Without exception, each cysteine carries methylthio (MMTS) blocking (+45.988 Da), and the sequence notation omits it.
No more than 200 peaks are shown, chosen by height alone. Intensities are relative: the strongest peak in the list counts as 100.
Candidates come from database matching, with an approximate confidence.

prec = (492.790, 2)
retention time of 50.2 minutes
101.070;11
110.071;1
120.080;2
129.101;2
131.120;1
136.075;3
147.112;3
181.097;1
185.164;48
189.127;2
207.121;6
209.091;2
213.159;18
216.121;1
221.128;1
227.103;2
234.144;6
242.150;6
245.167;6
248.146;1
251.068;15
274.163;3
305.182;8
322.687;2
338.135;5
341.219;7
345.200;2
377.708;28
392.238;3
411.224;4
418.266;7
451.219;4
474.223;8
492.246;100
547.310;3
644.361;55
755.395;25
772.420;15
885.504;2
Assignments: 147.112 y1 +K, 234.144 y2 +S, 305.182 y3 +A, 418.266 y4 +L, 547.310 y5 +E, 644.361 y6 +P, 322.687 y6^2, 772.420 y7 +Q, 885.504 y8 +I, 213.159 b2 +VI, 341.219 b3 +Q, 129.101 y1-H2O, 755.395 y7-NH3, 377.708 y7-H2O^2, 185.164 a2, 209.091 int PE-H2O, 227.103 int PE, 242.150 int IQ, 411.224 int PELA, 101.070 Q immonium
Top candidate: VIQPELASK, firm, 99%
Calculated monoisotopic mass: 983.5651 Da
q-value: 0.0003
Species: Heligmosomoides polygyrus
Precursor neutral mass: 983.565 Da

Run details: Source organism: Heligmosomoides polygyrus bakeri. Conditions of this sample: material: excretory-secretory products; time: L4 stage (6 days post infection). Proteolysis: trypsin. Data were collected on LTQ Orbitrap Elite.